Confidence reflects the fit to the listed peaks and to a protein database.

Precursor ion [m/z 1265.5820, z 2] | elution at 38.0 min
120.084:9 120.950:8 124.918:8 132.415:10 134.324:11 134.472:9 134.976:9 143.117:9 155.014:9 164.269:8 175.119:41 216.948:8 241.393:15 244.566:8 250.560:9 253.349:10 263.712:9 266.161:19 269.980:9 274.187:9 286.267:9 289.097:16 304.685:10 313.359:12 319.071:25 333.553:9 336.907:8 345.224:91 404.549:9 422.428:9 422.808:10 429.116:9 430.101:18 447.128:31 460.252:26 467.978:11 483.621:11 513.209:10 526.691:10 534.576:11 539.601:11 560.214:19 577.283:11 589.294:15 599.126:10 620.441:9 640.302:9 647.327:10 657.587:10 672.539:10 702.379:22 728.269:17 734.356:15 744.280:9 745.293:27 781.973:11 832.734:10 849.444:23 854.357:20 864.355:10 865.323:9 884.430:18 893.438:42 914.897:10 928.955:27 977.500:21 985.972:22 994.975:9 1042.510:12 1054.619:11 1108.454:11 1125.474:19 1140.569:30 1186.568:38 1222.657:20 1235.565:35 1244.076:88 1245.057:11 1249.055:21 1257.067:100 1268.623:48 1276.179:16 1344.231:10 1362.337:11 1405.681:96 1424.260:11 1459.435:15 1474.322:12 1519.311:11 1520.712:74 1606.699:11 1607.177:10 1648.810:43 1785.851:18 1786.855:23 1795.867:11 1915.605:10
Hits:
  (carb)-DC(cam)QLNAHKDHQYQFLEDAVR | very high, 99%
PTMs: carbamylation on the N-terminus and carbamidomethylation on C2
Formula: C107H160N34O36S
Mass error: +1.6 ppm
Matched intensity: 58%
Cleavages seen: 19 of 19
Protein: Transcription intermediary factor 1-beta (TRIM28, Q13263)
Location: 231-250
Organism: Homo sapiens
Peak identities: y1 = 175.12 | y2 = 274.19 | y3 = 345.22 | y4 = 460.25 | y5 = 589.29 | y6 = 702.38 | y7 = 849.44 | y8 = 977.50 | y9 = 1140.57 | y10 = 1268.62 | y11 = 1405.68 | y12 = 1520.71 | y13 = 1648.81 | y14 = 1785.85 | y14^2 = 893.44 | y15^2 = 928.96 | y16^2 = 985.97 | y17^2 = 1042.51 | y19^2 = 1186.57 | b2 = 319.07 | b3 = 447.13 | b4 = 560.21 | b6 = 745.29 | b9 = 1125.47 | b14^2 = 914.90 | y14-H2O^2 = 884.43 | b3-H2O = 429.12 | b3-NH3 = 430.10 | b6-NH3 = 728.27 | b7-NH3 = 865.32 | b9-NH3 = 1108.45 | precursor-NH3^2 = 1257.07 | int(HK) = 266.16 | int(C(cam)Q) = 289.10 | y14 13C = 1786.86

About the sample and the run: The sample was prepared from Homo sapiens. Sample details: clinical group: histologically normal; time: adult; material: natural killer cells; extract: basic reversed-phase peptide fractionation; method: basic reversed-phase fractionation, LTQ Orbitrap Elite; fraction: 27. The peptides come from proteins digested with trypsin. Fragmentation was done with HCD.